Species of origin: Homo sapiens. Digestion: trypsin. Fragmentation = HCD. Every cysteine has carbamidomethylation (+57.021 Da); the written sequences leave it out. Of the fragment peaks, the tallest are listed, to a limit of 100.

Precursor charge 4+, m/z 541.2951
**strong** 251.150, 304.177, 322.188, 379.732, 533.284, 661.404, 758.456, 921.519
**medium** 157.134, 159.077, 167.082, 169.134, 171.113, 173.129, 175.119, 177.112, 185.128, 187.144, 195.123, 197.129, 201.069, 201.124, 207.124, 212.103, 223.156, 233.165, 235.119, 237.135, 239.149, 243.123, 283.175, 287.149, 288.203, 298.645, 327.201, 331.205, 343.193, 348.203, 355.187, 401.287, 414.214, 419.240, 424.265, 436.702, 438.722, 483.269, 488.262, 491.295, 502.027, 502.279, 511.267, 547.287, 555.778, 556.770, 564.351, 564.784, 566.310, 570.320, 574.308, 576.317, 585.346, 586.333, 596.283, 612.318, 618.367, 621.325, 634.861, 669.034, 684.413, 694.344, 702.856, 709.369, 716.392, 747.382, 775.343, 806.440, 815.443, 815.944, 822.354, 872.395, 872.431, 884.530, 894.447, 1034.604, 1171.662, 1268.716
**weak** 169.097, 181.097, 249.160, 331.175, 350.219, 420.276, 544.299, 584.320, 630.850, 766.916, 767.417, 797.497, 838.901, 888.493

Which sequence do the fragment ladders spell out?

The precursor is at m/z 541.2951, its charge is 4+, and its neutral mass is 2161.151 Da.

Starting from water plus a proton (19.018), the y series reads from the C-terminus:
y1 175.119: +156.101 = R
y2 288.203: +113.084 = L/I
y3 401.287: +113.084 = L/I
y4 564.351: +163.064 = Y
y5 661.404: +97.053 = P
y6 758.456: +97.052 = P
y7 921.519: +163.063 = Y
y8 1034.604: +113.085 = L/I
y9 1171.662: +137.058 = H
y10 1268.716: +97.054 = P
How far from the last y ion to MH+? 893.44 = unidentified residues

Reading the b ions from the N-terminus, with a proton (1.007) as the start:
b2 251.150: +250.143 = a gap that could be H + L/I
b3 322.188: +71.038 = A
b4 419.240: +97.052 = P
b5 533.284: +114.044 = N
b 894.447: +361.163 = unidentified residues

Partial sequence: (250.143 Da)APN(361.163 Da)PHLYPPYLLR. L is written for L/I.

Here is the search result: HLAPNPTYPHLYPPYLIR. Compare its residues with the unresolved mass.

250.143 = HL (calculated 250.143)
361.163 = PTY (calculated 361.164)
Peptide mass: 2161.147 Da (calculated).

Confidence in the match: confident
Fragment assignments: 758.456 [y6+]; 661.404 [y5+]; 322.188 [b3+]; 251.150 [b2+]; 379.732 [y6++]; 921.519 [y7+]; 304.177 [b3-H2O+]; 533.284 [b5+]; 235.119 [internal PH]; 555.778 [b10-H2O++]; 1034.604 [y8+]; 564.351 [y4+]; 815.944 [y13++ 13C]; 634.861 [y10++]; 401.287 [y3+]; 223.156 [a2+]; 815.443 [y13++]; 212.103 [internal PN]; 586.333 [y9++]; 694.344 [b12-NH3++]; 1268.716 [y10+]; 511.267 [internal YPHL]; 702.856 [b12++]; 175.119 [y1+]; 414.214 [internal HLY]; 621.325 [b11++]; 1171.662 [y9+]; 207.124 [internal PH-CO]; 564.784 [b10++]; 419.240 [b4+]; 596.283 [internal PTYPH]; 331.205 [y5++]; 806.440 [y13-H2O++]; 288.203 [y2+]; 185.128 [internal LA]; 348.203 [internal PHL]; 709.369 [internal PTYPHL]; 157.134 [internal LA-CO]; 716.392 [y11++]; 872.431 [b15-H2O++]; 438.722 [b8-H2O++]; 894.447 [b8+]; 767.417 [y12++ 13C]; 766.916 [y12++]; 169.097 [internal AP]